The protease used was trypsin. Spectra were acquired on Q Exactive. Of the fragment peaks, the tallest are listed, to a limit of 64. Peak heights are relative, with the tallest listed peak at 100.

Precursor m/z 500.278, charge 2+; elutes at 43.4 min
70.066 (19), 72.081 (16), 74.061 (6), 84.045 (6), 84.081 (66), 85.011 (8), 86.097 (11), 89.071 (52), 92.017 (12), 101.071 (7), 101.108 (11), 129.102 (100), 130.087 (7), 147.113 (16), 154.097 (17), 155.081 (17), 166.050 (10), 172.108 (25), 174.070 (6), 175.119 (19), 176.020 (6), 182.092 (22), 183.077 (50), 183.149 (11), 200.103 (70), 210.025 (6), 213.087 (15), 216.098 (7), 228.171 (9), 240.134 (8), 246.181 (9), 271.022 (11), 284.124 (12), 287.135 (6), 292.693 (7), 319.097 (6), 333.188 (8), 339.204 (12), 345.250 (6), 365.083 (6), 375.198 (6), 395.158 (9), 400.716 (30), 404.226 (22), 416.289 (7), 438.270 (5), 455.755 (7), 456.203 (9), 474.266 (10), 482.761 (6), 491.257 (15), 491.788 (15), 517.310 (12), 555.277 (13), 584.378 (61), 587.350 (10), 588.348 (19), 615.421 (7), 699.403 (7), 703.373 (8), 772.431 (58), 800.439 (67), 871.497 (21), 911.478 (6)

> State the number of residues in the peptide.
10 residues in total.

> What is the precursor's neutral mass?
A neutral mass of 998.541 Da follows from (m/z − 1.00728) × 2.

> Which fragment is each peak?
70.066 is imm. P | 72.081 is imm. V | 74.061 is imm. T | 84.045 is imm. Q-17 | 84.081 is imm. K-17 | 101.071 is imm. Q | 101.108 is imm. K | 129.102 is y1-18 | 130.087 is y1-17 | 147.113 is y1 | 172.108 is a2 | 182.092 is b2-18 | 183.077 is b2-17 | 200.103 is b2 | 240.134 is int. PAA | 246.181 is y2 | 284.124 is b3-17 | 292.693 is y6^2 | 339.204 is int. PAAV | 345.250 is y3 | 416.289 is y4 | 438.270 is int. PAAVV | 455.755 is y9-18^2 | 584.378 is y6 | 699.403 is y7 | 911.478 is y9-17

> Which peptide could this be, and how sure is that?
AQTDPAAVVK (99%)
Probably co-isolated: KVGQLVAER, 2+, precursor 500.30. Ions: 175.119 is y1 | 228.171 is b2 | 375.198 is y3 | 474.266 is y4 | 587.350 is y5 | 772.431 is y7 | 871.497 is y8